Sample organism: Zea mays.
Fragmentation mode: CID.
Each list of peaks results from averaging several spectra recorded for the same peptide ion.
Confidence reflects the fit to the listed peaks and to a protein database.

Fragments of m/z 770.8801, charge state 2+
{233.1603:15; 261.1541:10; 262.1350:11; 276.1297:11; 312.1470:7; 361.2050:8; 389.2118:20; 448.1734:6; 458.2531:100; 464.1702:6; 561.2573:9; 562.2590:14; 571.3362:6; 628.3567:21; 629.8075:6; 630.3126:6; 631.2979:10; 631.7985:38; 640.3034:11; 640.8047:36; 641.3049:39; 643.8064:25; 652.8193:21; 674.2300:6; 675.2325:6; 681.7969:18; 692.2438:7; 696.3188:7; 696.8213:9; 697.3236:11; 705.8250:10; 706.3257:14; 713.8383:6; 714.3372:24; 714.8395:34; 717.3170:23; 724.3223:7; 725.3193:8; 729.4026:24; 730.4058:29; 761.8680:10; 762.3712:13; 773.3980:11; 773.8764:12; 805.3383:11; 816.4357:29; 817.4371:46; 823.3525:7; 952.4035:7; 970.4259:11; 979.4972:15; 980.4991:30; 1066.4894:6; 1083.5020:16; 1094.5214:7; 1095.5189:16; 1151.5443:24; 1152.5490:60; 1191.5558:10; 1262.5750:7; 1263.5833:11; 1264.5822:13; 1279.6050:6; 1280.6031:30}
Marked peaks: 262.14 (y2+), 361.21 (y3+), 458.25 (y4+), 571.34 (y5+), 628.36 (y6+), 729.40 (y7+), 816.44 (y8+), 979.50 (y9+), 1094.52 (y10+), 1151.54 (y11+), 1280.60 (y12+), 640.80 (y12++), 714.34 (y13++), 261.15 (b2+), 562.26 (b5+), 725.32 (b6+), 970.43 (b9+), 1083.50 (b10+), 1279.61 (b12+), 1263.58 (y12-NH3+), 631.80 (y12-H2O++), 705.83 (y13-NH3++), 952.40 (b9-H2O+), 1066.49 (b10-NH3+), 1262.58 (b12-NH3+), 233.16 (a2+), 761.87 (prec-H2O++), 762.37 (prec-NH3++), 312.15 (internal PVD), 641.30 (y12++ isotope), 706.33 (y13-NH3++ isotope), 714.84 (y13++ isotope), 1264.58 (y12-NH3+ isotope)
Suggested sequence: IFQ[+0.9840]GDYSTGLPVDK - very strong, 99%
Mods: deamidation on Q3; Calculated monoisotopic mass: 1539.7457 Da; Explained intensity: 57%; Residues whose order the peaks leave open: D13-K14